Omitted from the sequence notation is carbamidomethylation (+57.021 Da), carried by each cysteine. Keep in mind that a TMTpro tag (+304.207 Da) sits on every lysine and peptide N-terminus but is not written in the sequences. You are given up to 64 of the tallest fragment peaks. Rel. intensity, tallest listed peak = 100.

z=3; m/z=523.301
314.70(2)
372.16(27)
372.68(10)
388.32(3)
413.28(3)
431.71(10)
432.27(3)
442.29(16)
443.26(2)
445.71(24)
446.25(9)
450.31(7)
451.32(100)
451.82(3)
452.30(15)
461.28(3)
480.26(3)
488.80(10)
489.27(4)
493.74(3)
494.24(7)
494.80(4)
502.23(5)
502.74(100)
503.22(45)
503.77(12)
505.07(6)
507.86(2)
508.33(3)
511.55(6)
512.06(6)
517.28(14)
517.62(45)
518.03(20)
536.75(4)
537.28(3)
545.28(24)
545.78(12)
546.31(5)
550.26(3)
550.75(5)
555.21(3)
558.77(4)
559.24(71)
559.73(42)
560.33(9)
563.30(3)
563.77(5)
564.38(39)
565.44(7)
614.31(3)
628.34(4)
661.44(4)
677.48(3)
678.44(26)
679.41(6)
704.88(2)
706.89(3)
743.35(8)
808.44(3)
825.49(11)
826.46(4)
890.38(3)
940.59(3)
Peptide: HWDFNIK
Assignment confidence: very high
Modifications: only the fixed ones
Calculated monoisotopic mass: 1566.8804 Da
Backbone bonds with an ion: 6 of 6
Precursor neutral mass: 1566.881 Da
Residues the ladder does not order: none
Explained peaks:
mz,ion
451.32,y(1)
564.38,y(2)
678.44,y(3)
825.49,y(4)
413.28,y(4)²⁺
940.59,y(5)
563.77,y(6)²⁺
442.29,b(1)
628.34,b(2)
743.35,b(3)
372.16,b(3)²⁺
890.38,b(4)
445.71,b(4)²⁺
502.74,b(5)²⁺
559.24,b(6)²⁺
661.44,y(3)-NH3
517.62,p-H2O³⁺
443.26,b(1) M+1
565.44,y(2) M+1
679.41,y(3) M+1
826.46,y(4) M+1

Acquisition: In terms of species, the sample is from Macaca mulatta. Experimental condition: run type: fraction series; material: seminal fluid; mixed conditions: pre-THC, moderate THC, heavy THC and post-discontinuation samples plus pooled reference. Proteolysis: trypsin. Run on Orbitrap Fusion. Expect fragment mass errors of up to 0.5 m/z.